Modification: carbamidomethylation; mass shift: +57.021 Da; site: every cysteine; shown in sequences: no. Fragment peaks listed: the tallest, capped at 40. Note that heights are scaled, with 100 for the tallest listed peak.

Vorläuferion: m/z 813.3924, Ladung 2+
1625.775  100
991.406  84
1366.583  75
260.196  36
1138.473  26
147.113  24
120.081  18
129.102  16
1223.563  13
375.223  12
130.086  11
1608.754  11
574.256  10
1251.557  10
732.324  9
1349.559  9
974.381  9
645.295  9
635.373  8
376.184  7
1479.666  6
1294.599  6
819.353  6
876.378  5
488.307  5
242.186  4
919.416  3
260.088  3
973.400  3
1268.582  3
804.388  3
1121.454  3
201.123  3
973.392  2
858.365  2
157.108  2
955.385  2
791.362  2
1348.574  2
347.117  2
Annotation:
147.113  y1
260.196  y2
375.223  y3
488.307  y4
635.373  y5
574.256  b5
645.295  b6
732.324  b7
819.353  b8
876.378  b9
991.406  b10
1138.473  b11
1251.557  b12
1366.583  b13
1479.666  b14
129.102  y1-18
130.086  y1-17
242.186  y2-18
858.365  b9-18
973.400  b10-18
974.381  b10-17
1121.454  b11-17
1348.574  b13-18
1349.559  b13-17
791.362  a8
1223.563  a12
804.388  precursor-18^2
1625.775  precursor
260.088  int SGD
347.117  int SSGD
376.184  int DFL
120.081  imm F
Call: RNSSEASSGDFLDLK (confident)
Modified residues: none; Formula: C67H108N20O27; Neutral mass: 1624.770 Da; Order taken from the database: R1-E5

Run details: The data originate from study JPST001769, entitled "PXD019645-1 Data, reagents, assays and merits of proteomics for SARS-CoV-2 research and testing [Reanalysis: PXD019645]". Digestion of the proteins employed trypsin. The data come from Orbitrap Fusion Lumos.